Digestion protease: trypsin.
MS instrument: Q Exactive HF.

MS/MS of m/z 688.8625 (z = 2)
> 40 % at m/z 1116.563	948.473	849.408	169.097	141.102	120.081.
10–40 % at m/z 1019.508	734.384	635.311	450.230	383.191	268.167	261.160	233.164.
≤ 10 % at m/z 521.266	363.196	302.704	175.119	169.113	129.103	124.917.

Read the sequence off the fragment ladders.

With a charge of 2+, the precursor at m/z 688.8625 amounts to 1375.710 Da as a neutral molecule.

y fragments, read from the C-terminus, starting with one water and one proton (19.018):
y1 175.119: +156.101 = R
y3 363.196: +188.077 = perhaps G + M, or S + T (order unknown)
y4 450.230: +87.034 = S
y5 521.266: +71.036 = A
y6 635.311: +114.045 = N
y7 734.384: +99.073 = V
y8 849.408: +115.024 = D
y9 948.473: +99.065 = V
y10 1019.508: +71.035 = A
y11 1116.563: +97.055 = P
MH+ exceeds the last y ion by 260.15, corresponding to perhaps F + L/I (order unknown)

Reading, N- to C-terminus: [260.15]PAVDVNAS[188.077]R (unresolved stretches are given as masses).

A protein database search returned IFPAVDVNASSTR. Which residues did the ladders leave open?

Gap 260.15 -> IF (260.152)
Gap 188.077 -> ST (188.080)
Calculated mass 1375.710 Da; observed 1375.710 Da.

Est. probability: 0.99
Ions assigned: 120.081 [imm. F] | 141.102 [internal-PA-CO] | 169.097 [internal-PA] | 175.119 [y1+] | 233.164 [a2+] | 261.160 [b2+] | 268.167 [internal-PAV] | 363.196 [y3+] | 383.191 [internal-PAVD] | 450.230 [y4+] | 521.266 [y5+] | 635.311 [y6+] | 734.384 [y7+] | 849.408 [y8+] | 948.473 [y9+] | 1019.508 [y10+] | 1116.563 [y11+]